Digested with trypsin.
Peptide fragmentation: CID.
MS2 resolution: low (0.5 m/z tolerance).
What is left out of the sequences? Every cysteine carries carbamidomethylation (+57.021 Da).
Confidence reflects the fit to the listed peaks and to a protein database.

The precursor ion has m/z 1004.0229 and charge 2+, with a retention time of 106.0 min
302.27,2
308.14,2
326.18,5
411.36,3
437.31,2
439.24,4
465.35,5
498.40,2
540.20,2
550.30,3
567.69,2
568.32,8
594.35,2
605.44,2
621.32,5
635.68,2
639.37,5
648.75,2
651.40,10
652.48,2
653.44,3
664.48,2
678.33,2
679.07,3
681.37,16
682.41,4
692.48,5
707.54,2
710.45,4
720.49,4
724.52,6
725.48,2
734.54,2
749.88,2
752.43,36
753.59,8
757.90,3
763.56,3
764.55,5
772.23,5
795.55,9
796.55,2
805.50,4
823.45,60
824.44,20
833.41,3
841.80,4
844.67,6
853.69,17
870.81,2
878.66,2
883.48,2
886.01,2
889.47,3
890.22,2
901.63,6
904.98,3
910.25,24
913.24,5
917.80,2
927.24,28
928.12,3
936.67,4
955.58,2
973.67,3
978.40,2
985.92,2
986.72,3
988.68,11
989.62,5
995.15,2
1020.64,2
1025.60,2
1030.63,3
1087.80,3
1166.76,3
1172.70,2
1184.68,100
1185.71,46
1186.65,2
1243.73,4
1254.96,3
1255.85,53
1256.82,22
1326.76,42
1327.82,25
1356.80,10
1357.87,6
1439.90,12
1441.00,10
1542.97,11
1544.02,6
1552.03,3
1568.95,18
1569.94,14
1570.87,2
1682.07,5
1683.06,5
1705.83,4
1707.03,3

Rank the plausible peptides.
MGHIELAAPVSHIWYFK[Label:13C(6)15N(2)] (confidence 99%)

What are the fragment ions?
302.27,y(2)
308.14,b(3)-18
326.18,b(3)
411.36,a(4)
439.24,b(4)
465.35,y(3)
550.30,b(5)-18
568.32,b(5)
651.40,y(4)
652.48,y(4) M+1
653.44,a(6)
681.37,b(6)
682.41,b(6) M+1
720.49,y(12)^2+
724.52,a(7)
734.54,b(7)-18
752.43,b(7)
753.59,b(7) M+1
764.55,y(5)
795.55,a(8)
805.50,b(8)-18
823.45,b(8)
824.44,b(8) M+1
853.69,b(15)^2+
883.48,y(6)-18
901.63,y(6)
910.25,y(15)^2+
927.24,b(16)^2+
988.68,y(7)
989.62,y(7) M+1
1166.76,y(9)-18
1184.68,y(9)
1185.71,y(9) M+1
1243.73,b(12)
1255.85,y(10)
1256.82,y(10) M+1
1326.76,y(11)
1327.82,y(11) M+1
1356.80,b(13)
1357.87,b(13) M+1
1439.90,y(12)
1441.00,y(12) M+1
1542.97,b(14)
1544.02,b(14) M+1
1568.95,y(13)
1569.94,y(13) M+1
1682.07,y(14)
1683.06,y(14) M+1
1705.83,b(15)
1707.03,b(15) M+1